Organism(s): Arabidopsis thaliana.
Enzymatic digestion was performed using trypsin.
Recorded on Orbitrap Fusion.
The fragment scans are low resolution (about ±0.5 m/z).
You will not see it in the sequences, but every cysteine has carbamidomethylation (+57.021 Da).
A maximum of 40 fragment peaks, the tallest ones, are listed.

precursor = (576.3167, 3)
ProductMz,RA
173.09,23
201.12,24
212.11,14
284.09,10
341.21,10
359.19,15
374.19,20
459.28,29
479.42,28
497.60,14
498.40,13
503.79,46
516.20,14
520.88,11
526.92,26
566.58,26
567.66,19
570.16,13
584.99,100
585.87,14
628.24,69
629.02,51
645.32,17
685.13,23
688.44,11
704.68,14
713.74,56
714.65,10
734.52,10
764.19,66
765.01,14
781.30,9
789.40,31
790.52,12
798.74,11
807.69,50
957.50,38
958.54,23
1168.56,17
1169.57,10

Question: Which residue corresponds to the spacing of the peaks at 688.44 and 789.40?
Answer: The two peaks differ by 100.96; this matches threonine (T), residue mass 101.05.

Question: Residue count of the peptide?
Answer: 17 amino acid residues.

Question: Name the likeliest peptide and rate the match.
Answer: LSTGLSPNPATTKPQSK
Est. probability: 99%
Competing matches: nothing close

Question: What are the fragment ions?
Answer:
* 173.09 = a2
* 201.12 = b2
* 284.09 = b3-H2O
* 341.21 = b4-H2O
* 359.19 = b4
* 459.28 = y4
* 479.42 = y9^2
* 584.99 = y11^2
* 628.24 = y12^2
* 685.13 = y13^2
* 688.44 = y6
* 713.74 = y14^2
* 764.19 = y15^2
* 789.40 = y7
* 790.52 = y7 isotope
* 807.69 = y16^2
* 957.50 = y9
* 958.54 = y9 isotope
* 1168.56 = y11
* 1169.57 = y11 isotope

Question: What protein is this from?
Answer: MACPF domain-containing protein NSL1 (NSL1, Q9SGN6), residues 524 to 540; it is shared, with other genes numbering 1.

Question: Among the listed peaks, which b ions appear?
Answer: b2 and b4.